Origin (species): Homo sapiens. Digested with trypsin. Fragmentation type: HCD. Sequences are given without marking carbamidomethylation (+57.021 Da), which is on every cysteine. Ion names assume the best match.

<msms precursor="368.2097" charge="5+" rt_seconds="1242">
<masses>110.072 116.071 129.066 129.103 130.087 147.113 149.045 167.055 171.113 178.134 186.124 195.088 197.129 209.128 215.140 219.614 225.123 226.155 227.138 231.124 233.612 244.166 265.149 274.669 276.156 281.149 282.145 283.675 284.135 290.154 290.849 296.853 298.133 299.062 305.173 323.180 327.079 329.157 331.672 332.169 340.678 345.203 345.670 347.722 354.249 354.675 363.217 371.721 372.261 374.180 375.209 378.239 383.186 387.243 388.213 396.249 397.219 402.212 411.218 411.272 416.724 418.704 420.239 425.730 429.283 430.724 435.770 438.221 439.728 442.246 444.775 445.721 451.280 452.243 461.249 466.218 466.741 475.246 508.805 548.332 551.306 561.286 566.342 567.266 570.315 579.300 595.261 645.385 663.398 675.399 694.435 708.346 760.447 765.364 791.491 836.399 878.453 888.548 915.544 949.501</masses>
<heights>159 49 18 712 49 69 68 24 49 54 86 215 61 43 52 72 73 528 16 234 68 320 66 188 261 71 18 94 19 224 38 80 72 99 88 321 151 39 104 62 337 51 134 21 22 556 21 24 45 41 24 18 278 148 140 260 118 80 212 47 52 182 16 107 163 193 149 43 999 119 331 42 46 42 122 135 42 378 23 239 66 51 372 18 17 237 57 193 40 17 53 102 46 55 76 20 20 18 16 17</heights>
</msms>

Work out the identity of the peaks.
{"110.072": "H immonium", "129.066": "int. GA", "129.103": "y1-H2O", "130.087": "y1-NH3", "147.113": "y1", "171.113": "b2", "186.124": "int. GK", "195.088": "int. HG", "226.155": "y2-H2O", "227.138": "y2-NH3", "244.166": "y2", "281.149": "b5-H2O^2", "283.675": "y5^2", "290.154": "b5^2", "296.853": "y8^3", "329.157": "int. GRD", "345.670": "b6-H2O^2", "347.722": "y6^2", "354.249": "y3-H2O", "354.675": "b6^2", "363.217": "int. PKH", "372.261": "y3", "396.249": "y7^2", "402.212": "b7-H2O^2", "411.218": "b7^2", "411.272": "y4-H2O", "420.239": "int. PKHG", "429.283": "y4", "430.724": "b8-H2O^2", "439.728": "b8^2", "442.246": "b4", "444.775": "y8^2", "451.280": "int. KHGK", "466.218": "int. GRDH", "475.246": "b9^2", "508.805": "y10^2", "548.332": "int. PKHGK", "551.306": "a5", "561.286": "b5-H2O", "566.342": "y5", "579.300": "b5", "645.385": "int. PPKHGK", "694.435": "y6", "708.346": "b6", "791.491": "y7", "878.453": "b8", "888.548": "y8"}

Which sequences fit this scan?
LGRDHELGAPPKHGKPK
Confidence: high, 99%

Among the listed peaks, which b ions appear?
b2, b4, b5, b6, b7, b8 and b9.

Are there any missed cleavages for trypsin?
Yes; the enzyme missed 2, after R3 and K12.

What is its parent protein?
Transcriptional adapter 3 (TADA3, O75528), residues 86 to 102.